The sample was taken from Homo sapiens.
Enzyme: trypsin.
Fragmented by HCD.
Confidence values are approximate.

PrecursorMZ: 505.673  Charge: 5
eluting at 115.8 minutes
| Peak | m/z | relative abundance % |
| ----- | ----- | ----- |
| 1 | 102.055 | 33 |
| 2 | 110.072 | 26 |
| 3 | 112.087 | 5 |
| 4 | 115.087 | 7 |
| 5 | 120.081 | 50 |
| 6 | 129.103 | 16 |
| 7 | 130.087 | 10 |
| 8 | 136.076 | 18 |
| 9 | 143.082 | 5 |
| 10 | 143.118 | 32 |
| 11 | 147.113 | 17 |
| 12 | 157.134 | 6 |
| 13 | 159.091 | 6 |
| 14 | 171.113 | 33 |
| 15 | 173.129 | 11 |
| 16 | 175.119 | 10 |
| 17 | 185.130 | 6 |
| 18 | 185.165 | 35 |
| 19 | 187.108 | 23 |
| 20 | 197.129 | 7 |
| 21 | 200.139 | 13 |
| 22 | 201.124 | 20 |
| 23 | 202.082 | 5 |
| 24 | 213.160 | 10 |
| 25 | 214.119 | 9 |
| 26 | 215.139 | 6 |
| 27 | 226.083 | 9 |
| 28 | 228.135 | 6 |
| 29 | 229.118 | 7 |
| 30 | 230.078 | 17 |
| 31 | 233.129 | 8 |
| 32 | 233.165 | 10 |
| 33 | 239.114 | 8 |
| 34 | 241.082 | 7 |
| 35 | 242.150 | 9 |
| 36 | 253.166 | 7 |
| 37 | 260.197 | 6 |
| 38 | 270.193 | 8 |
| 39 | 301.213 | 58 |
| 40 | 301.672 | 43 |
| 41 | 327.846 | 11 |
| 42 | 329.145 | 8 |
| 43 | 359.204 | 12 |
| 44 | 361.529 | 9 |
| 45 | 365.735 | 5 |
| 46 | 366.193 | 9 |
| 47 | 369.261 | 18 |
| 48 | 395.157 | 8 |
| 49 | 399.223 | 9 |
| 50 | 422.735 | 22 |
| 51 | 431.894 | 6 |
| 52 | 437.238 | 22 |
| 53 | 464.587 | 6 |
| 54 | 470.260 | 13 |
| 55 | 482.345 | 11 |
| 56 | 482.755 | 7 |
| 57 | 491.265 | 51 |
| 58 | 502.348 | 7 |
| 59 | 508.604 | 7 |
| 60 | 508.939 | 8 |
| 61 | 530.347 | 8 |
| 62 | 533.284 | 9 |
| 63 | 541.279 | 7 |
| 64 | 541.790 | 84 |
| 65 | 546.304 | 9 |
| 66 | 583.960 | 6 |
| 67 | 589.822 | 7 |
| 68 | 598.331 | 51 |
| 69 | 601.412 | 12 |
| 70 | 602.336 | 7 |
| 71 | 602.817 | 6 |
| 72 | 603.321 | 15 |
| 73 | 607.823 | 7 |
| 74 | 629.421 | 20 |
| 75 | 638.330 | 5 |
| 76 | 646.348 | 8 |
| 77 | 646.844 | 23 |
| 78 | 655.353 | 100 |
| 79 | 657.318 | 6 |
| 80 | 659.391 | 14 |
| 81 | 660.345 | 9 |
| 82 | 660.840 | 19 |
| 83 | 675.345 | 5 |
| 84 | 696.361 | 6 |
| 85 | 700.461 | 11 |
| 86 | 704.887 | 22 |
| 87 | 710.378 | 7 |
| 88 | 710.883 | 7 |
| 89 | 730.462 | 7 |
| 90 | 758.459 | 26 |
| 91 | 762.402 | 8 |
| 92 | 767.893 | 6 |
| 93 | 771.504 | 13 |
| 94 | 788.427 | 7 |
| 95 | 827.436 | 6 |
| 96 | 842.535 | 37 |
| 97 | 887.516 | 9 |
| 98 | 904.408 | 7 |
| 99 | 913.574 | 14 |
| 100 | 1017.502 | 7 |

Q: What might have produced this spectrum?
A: VLRLFEENDVNLTHIESRPSR
Confidence: high

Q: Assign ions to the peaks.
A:
175.119: y1
359.204: y3
602.336: y5
301.672: y5^2+
366.193: y6^2+
422.735: y7^2+
491.265: y8^2+
327.846: y8^3+
541.790: y9^2+
361.529: y9^3+
598.331: y10^2+
399.223: y10^3+
655.353: y11^2+
437.238: y11^3+
704.887: y12^2+
470.260: y12^3+
762.402: y13^2+
508.604: y13^3+
213.160: b2
369.261: b3
482.345: b4
629.421: b5
758.459: b6
827.436: y7-17
482.755: y8-17^2+
589.822: y10-17^2+
646.348: y11-18^2+
646.844: y11-17^2+
233.165: b4-17^2+
185.165: a2
730.462: a6
197.129: internal LT-18
200.139: internal NL-28
202.082: internal ND-28
214.119: internal VN
215.139: internal LT
228.135: internal NL
230.078: internal ND
239.114: internal TH
270.193: internal LR
329.145: internal NDV
530.347: internal LRLF
546.304: internal RLFE
102.055: immonium E
110.072: immonium H
112.087: immonium R-17
120.081: immonium F
508.939: y13^3+ 13C

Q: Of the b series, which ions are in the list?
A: b2, b3, b4, b5 and b6.

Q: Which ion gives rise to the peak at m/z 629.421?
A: The ion b5 gives the peak at m/z 629.421; it corresponds to the first 5 residues (VLRLF), charge 1+.

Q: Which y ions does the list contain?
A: y1, y3, y5, y6, y7, y8, y9, y10, y11, y12 and y13.